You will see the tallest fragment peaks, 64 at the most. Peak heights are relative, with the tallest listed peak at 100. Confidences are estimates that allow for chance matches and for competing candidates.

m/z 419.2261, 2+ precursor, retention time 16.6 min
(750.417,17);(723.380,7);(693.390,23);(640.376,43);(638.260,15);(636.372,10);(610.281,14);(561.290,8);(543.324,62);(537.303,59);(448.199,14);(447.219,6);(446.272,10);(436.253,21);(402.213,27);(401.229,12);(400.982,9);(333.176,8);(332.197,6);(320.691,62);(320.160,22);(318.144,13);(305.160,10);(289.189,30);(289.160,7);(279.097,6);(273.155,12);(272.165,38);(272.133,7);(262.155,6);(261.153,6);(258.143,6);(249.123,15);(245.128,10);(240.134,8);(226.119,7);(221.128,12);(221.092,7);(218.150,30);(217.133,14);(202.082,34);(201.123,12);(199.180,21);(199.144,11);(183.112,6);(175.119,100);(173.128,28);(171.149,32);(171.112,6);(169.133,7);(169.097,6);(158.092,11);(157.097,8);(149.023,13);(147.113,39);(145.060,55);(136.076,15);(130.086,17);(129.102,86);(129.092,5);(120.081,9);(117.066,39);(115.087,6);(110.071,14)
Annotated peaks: {"a2": 117.066, "immonium F": 120.081, "y1-H2O": 129.102, "y1-NH3": 130.086, "b2": 145.060, "y1": 147.113, "y2-NH3": 201.123, "b3": 202.082, "y2": 218.150, "int. GVT-H2O": 240.134, "int. GVT": 258.143, "y3": 289.189, "int. TFA": 320.160, "y4": 436.253, "y5": 537.303, "y6": 636.372, "y7": 693.390, "y8": 750.417}
Best hit: SGGVTFAAK
Reliability: almost certain, 99%
PTMs: none
Molecular formula: C37H60N10O12
Calculated monoisotopic mass: 836.4392 Da
Explained intensity: 41%
Bonds covered: 8 of 8
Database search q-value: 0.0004
Precursor neutral mass: 836.438 Da
Order not fixed by the main ion series: none

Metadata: enzyme=trypsin. MS2 spectra: HCD, acquired on Q Exactive.